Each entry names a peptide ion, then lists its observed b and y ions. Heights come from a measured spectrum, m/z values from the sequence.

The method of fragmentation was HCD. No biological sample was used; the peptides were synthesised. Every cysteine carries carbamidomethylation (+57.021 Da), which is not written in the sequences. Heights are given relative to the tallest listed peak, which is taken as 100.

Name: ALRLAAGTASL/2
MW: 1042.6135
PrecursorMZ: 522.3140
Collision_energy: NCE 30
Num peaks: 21
132.102 28 y1
185.128 2 b2
219.134 100 y2
263.179 1 b5++
290.171 8 y3
298.698 8 b6++
327.208 9 b7++
341.230 2 b3
377.732 20 b8++
391.219 1 y4
413.251 4 b9++
454.314 10 b4
456.767 14 b10++
519.277 3 y6
525.351 28 b5
590.314 2 y7
596.388 31 b6
653.409 31 b7
754.457 48 b8
825.494 88 b9
912.526 27 b10

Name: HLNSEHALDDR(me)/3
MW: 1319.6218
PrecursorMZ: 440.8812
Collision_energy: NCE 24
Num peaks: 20
189.135 17 y1
251.150 21 b2
304.162 42 y2
359.667 100 b6++
370.688 31 y6++
395.186 46 b7++
419.188 20 y3
435.209 15 y7++
451.728 8 b8++
452.225 7 b4
478.725 6 y8++
509.241 36 b9++
532.273 49 y4
535.747 46 y9++
566.755 10 b10++
581.268 43 b5
592.289 62 y10++
603.310 86 y5
718.327 3 b6
740.369 7 y6

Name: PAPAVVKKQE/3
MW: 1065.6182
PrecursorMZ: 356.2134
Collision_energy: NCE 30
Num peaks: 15
148.060 21 y1
169.097 100 b2
266.150 9 b3
276.119 11 y2
316.192 6 y5++
337.187 49 b4
401.245 15 y7++
404.214 33 y3
436.255 21 b5
449.771 76 y8++
485.290 19 y9++
532.309 37 y4
631.377 28 y5
730.446 25 y6
801.483 22 y7